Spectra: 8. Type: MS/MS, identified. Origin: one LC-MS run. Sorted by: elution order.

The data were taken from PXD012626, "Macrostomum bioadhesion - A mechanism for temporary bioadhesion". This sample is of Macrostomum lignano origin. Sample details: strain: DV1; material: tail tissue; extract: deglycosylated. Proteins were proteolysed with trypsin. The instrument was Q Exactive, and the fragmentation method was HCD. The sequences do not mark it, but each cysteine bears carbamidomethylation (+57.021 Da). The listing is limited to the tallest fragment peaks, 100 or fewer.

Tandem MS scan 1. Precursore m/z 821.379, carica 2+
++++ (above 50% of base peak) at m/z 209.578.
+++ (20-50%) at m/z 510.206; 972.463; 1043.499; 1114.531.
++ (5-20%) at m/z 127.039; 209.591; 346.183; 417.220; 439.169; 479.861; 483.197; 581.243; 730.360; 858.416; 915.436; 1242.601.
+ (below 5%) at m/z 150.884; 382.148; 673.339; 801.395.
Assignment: GGGGGGGGAAAGGGAGGGAAAGGGR
P(correct): 90%
Other possibilities: none
Mods: none
What each peak is:
y14	972.463
y15	1043.499
y16	1114.531
b9-H2O	510.206
y13	915.436
y10	730.360
y4	346.183
b10-H2O	581.243
b8-H2O	439.169
y5	417.220
y18	1242.601
y12	858.416
b7-H2O	382.148
y11	801.395
y9	673.339

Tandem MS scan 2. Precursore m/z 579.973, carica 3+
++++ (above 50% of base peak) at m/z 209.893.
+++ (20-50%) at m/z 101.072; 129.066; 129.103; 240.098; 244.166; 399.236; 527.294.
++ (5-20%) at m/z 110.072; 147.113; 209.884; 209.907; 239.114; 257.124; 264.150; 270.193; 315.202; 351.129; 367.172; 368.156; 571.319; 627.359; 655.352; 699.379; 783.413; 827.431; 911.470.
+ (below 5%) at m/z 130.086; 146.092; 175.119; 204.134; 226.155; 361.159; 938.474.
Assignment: RLEQQQQQQQQAPK
P(correct): 99%
Other possibilities: none
Mods: none
What each peak is:
immonium Q	101.072
y2	244.166
b3	399.236
b4	527.294
y1-H2O	129.103
b5	655.352
y3	315.202
b2	270.193
y1	147.113
y5	571.319
b6	783.413
a5	627.359
b4(2+)	264.150
y6	699.379
b7	911.470
y7	827.431
y2-H2O	226.155
y8-NH3	938.474
y1-NH3	130.086

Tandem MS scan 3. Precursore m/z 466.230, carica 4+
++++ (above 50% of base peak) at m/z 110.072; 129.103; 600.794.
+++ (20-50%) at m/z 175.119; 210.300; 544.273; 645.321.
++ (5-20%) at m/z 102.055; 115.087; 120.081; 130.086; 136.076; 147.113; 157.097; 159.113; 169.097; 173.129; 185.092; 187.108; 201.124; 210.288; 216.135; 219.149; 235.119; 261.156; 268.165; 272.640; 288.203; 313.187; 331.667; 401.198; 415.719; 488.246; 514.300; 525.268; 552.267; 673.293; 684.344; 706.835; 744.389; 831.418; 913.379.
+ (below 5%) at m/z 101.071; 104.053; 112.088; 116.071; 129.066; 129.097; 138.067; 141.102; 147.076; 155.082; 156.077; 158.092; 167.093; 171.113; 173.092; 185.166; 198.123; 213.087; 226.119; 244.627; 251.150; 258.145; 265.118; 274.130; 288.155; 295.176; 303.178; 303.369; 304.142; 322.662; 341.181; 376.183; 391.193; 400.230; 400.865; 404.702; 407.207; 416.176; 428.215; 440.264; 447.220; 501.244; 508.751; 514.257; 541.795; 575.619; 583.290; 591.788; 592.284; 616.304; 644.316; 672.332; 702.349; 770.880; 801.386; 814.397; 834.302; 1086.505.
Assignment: HPSKPDPSGECRPEIR
P(correct): 99%
Other possibilities: none
Mods: only the fixed ones
What each peak is:
immonium H	110.072
y10(2+)	600.794
y1	175.119
y2	288.203
y12(2+)	706.835
b2	235.119
internal-SK	216.135
y6(2+)	415.719
y9(2+)	552.267
b6(2+)	331.667
y4	514.300
internal-PS	185.092
immonium E	102.055
internal-PSKPD	525.268
internal-PS-CO	157.097
internal-PSK	313.187
y10(3+) iso1	401.198
b6-H2O(2+)	322.662
y15(3+)	575.619
y13(3+)	514.257
y8(2+)	508.751
y10-NH3(2+)	592.284
internal-PD	213.087
y10-H2O(2+)	591.788
y10(3+)	400.865
b3-H2O	304.142
immonium R-NH3	112.088
y14(2+)	814.397
y6-NH3(2+)	407.207
internal-KPD	341.181
y1-NH3	158.092
internal-SK-H2O	198.123
b6-H2O	644.316
internal-SKPD	428.215
y13(2+)	770.880
internal-PSK-H2O	295.176
y9-NH3	1086.505

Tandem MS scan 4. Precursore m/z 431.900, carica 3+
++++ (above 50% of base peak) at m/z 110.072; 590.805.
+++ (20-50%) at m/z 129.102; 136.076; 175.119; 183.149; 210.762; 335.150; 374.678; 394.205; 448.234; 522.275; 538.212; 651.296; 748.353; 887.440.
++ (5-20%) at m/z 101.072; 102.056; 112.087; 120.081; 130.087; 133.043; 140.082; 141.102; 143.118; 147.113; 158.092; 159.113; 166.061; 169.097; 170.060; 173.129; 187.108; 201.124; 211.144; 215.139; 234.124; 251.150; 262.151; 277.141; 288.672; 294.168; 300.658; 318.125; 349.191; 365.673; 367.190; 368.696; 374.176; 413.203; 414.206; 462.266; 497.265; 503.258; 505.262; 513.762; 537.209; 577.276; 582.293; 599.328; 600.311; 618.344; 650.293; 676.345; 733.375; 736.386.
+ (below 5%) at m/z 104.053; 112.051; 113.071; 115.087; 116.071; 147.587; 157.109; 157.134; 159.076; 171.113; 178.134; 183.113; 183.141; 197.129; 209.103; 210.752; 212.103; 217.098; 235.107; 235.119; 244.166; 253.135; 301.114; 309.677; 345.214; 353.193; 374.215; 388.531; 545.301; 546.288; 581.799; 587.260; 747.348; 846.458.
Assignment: IHRPNVELCR
P(correct): 99%
Other possibilities: none
Mods: only the fixed ones
What each peak is:
y9(2+)	590.805
immonium H	110.072
y9(3+)	394.205
y1	175.119
y2	335.150
y8(2+)	522.275
y7	887.440
y3	448.234
y4	577.276
immonium E	102.056
b2	251.150
y1-NH3	158.092
immonium C(cam)	133.043
y8-NH3(2+)	513.762
immonium R-NH3	112.087
y2-NH3	318.125
y9-NH3(2+)	582.293
b5	618.344
internal-HRPN	505.262
y5	676.345
b5(2+)	309.677
y1-H2O	157.109
y9-H2O(2+)	581.799
b7	846.458

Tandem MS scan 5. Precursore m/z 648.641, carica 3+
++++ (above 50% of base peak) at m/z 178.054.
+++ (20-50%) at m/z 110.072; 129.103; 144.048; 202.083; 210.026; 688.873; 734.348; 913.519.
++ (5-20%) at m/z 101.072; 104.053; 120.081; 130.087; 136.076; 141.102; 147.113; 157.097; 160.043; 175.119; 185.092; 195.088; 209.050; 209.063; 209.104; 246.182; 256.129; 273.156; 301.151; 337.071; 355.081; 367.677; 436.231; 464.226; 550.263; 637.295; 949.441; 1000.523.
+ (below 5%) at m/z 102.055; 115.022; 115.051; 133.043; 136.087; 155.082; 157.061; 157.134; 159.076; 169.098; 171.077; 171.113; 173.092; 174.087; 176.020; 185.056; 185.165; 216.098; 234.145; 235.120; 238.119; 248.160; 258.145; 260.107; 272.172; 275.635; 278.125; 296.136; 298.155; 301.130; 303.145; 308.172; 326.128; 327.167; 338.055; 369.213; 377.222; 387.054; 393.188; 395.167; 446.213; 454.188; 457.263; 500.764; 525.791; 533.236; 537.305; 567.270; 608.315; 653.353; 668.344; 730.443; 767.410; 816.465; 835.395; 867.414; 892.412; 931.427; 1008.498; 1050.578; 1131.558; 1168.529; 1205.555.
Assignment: SNVLGHMQQGGTPSPYDR
P(correct): 99%
Other possibilities: none
Mods: none
What each peak is:
b2	202.083
y6	734.348
immonium H	110.072
y1	175.119
y4	550.263
a3	273.156
immonium Q	101.072
b3	301.151
immonium Y	136.076
y5	637.295
internal-GTP	256.129
y6(2+)	367.677
immonium M	104.053
y9	949.441
b2-NH3	185.056
internal-GTP-H2O	238.119
internal-LGH	308.172
y4(2+)	275.635
y9-H2O	931.427
internal-GHM	326.128
b6	608.315
y4-NH3	533.236
a2	174.087
y7	835.395
b8	867.414
internal-GGT	216.098
y8	892.412
y11	1205.555
internal-GHMQ	454.188

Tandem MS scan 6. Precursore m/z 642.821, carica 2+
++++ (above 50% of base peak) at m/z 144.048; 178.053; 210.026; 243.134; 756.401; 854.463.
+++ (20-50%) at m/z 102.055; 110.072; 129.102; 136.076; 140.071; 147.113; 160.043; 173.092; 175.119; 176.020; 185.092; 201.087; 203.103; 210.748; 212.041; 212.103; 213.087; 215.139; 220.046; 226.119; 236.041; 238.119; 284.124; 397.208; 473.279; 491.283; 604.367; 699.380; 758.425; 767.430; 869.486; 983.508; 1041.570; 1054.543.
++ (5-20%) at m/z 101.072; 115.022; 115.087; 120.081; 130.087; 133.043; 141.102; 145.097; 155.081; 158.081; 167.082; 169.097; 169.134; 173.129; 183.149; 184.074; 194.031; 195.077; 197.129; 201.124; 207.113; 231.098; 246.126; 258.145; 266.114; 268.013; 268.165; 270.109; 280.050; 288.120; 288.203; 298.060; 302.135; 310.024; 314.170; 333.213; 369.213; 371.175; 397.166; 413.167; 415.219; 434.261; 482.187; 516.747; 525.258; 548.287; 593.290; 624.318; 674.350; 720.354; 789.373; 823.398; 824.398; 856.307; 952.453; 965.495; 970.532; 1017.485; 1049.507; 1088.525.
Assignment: ETAESYLGTSVK
P(correct): 99%
Other possibilities: none
Mods: none
What each peak is:
y8	854.463
b3-H2O	284.124
y5	491.283
immonium Y	136.076
y6	604.367
b2-H2O	213.087
a1	102.055
y1	147.113
y1-H2O	129.102
y7	767.430
a2	203.103
y10	1054.543
y9	983.508
y3	333.213
y1-NH3	130.087
b2	231.098
b4-H2O	413.167
y9-H2O	965.495
internal-AES-H2O	270.109
y4	434.261
b3	302.135
internal-AES	288.120

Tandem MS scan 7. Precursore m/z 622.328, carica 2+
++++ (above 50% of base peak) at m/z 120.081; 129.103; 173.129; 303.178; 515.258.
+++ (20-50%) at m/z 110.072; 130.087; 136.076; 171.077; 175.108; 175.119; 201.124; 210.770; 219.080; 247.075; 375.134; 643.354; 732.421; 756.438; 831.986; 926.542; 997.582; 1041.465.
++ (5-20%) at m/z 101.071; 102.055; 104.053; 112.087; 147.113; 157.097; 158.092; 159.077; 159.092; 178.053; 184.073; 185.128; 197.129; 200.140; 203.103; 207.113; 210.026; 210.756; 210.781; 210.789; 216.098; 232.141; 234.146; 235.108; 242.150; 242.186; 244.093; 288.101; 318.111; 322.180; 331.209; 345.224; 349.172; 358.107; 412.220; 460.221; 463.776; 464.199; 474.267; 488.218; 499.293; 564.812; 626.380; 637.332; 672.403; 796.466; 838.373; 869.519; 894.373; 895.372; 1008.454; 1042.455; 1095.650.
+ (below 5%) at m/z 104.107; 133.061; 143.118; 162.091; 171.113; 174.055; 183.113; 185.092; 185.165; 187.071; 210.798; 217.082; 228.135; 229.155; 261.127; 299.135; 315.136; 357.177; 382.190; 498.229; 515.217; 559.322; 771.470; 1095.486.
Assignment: DMAGLLKPDGAR
P(correct): 99%
Other possibilities: none
Mods: none
What each peak is:
y5	515.258
y3	303.178
a2	219.080
y7	756.438
y1	175.119
y6	643.354
b2	247.075
b4	375.134
y9	926.542
y10	997.582
y10(2+)	499.293
b5	488.218
internal-AGL	242.150
y9(2+)	463.776
b3	318.111
a5	460.221
y1-NH3	158.092
y8	869.519
y11(2+)	564.812
y6(2+)	322.180
immonium M	104.053
internal-DGA	244.093
immonium R-NH3	112.087
y5-NH3	498.229
Likely also present: SLAKPDRPNIVLVEGVR [z=3] - b2 201.124, y3 331.209, y5 559.322, y6 672.403, y7 771.470, y10 1095.650

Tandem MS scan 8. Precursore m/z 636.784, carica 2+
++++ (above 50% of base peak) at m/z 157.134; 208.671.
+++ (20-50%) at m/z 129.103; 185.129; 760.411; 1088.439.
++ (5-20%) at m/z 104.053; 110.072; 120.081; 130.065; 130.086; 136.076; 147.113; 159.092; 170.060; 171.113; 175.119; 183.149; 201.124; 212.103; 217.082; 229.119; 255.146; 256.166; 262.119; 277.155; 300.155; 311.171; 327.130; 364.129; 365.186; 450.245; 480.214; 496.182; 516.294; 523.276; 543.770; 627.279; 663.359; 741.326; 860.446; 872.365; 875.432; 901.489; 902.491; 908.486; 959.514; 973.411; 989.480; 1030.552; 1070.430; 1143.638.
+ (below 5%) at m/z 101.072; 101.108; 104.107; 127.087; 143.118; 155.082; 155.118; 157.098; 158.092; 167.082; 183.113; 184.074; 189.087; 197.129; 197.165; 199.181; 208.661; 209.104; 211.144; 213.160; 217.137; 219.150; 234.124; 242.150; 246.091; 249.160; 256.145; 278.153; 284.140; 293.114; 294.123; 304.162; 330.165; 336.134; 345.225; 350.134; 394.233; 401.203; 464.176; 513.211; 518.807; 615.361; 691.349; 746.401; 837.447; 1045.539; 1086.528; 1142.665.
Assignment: ALDTMNFDSMK
P(correct): 99%
Other possibilities: none
Mods: none
What each peak is:
a2	157.134
b2	185.129
y1-H2O	129.103
y9	1088.439
y3	365.186
immonium F	120.081
y6	741.326
y1	147.113
y8	973.411
y7	872.365
y4	480.214
immonium M	104.053
y5	627.279
y1-NH3	130.086
b3	300.155
y9-H2O	1070.430
y2	278.153
internal-NFDS	464.176
internal-FDS	350.134
internal-LDT	330.165
immonium K	101.108
b4	401.203
Likely also present: KLAVNMVPFPR [z=2] - y1 175.119, y4 516.294, y5 615.361, y6 746.401, y7 860.446, y8 959.514, y9 1030.552, y10 1143.638